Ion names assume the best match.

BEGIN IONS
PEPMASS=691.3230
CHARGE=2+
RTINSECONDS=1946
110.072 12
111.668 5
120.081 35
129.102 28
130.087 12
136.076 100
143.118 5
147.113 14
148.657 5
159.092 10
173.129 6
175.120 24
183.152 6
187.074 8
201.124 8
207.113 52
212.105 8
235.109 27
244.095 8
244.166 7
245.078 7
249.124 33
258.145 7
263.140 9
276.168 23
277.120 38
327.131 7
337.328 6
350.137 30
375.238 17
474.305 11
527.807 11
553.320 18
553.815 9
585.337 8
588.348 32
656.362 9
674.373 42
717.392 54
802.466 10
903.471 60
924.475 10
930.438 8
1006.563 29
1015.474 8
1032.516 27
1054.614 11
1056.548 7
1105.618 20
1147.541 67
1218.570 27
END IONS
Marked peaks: 175.120 is y1, 276.168 is y2, 375.238 is y3, 474.305 is y4, 588.348 is y5, 717.392 is y6, 903.471 is y7, 1032.516 is y8, 1147.541 is y9, 1218.570 is y10, 235.109 is b2, 350.137 is b3, 207.113 is a2, 173.129 is internal VT-CO, 187.074 is internal AD, 201.124 is internal VT, 244.095 is internal EN, 245.078 is internal DE, 136.076 is Imm-Y, 159.092 is Imm-W
Likeliest peptide: YADEWENVVTR (high)
Molecular formula: C61H88N16O21
Precursor mass error: +0.3 ppm
Bonds covered: 10 of 10
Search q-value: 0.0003
Source protein: Isoleucine--tRNA ligase, cytoplasmic (IleRS, Q8MSW0)
Position in protein: 135-145
Organism: Drosophila melanogaster
Residues whose order the peaks leave open: none

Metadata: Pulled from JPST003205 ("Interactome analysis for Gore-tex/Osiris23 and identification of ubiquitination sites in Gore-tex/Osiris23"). The sample is from Drosophila melanogaster. Experimental condition: strain: Schneider 2 (S2) cells; material: cultured cells; medium: Sf-900II serum-free medium. Protein cleavage by trypsin.